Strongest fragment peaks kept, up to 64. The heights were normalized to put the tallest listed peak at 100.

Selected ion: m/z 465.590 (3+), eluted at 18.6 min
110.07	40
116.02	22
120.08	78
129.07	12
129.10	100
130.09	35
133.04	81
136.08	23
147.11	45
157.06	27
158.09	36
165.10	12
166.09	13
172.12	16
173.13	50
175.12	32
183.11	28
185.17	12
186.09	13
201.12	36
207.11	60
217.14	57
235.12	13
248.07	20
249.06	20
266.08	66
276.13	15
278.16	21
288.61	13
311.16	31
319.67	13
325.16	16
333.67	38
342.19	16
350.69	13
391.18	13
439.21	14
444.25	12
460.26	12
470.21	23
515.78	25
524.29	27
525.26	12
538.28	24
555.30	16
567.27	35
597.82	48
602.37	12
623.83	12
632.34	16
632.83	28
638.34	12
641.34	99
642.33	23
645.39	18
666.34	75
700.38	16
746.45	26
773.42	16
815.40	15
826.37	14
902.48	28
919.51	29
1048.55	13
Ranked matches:
* LSFQNYRPNKK (very strong)
Modified residues: none
Theoretical neutral mass: 1393.7466 Da
Explained intensity: 37%
Backbone bonds with an ion: 5 of 10
Observed mass: 1393.748 Da
Specificity: one end was not made by the enzyme
Residues whose order the peaks leave open: N5-K10
Peak assignments: y1-H2O = 129.10 | y10++ = 641.34 | Imm-F = 120.08 | a2 = 173.13 | y9++ = 597.82 | y1 = 147.11 | b2 = 201.12 | y1-NH3 = 130.09 | y7 = 919.51 | y10-NH3++ = 632.83 | b2-H2O = 183.11 | y8++ = 524.29 | y8-NH3++ = 515.78 | Imm-Y = 136.08 | y10-H2O++ = 632.34 | y7++ = 460.26

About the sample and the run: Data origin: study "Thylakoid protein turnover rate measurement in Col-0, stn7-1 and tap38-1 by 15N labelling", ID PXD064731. Origin (species): Arabidopsis thaliana. Conditions of this sample: strain: Col-0; genotype: wild type; treatment: 15N metabolic labelling. Digestion of the proteins employed trypsin. Recorded with HCD fragmentation (instrument: Orbitrap Exploris 240).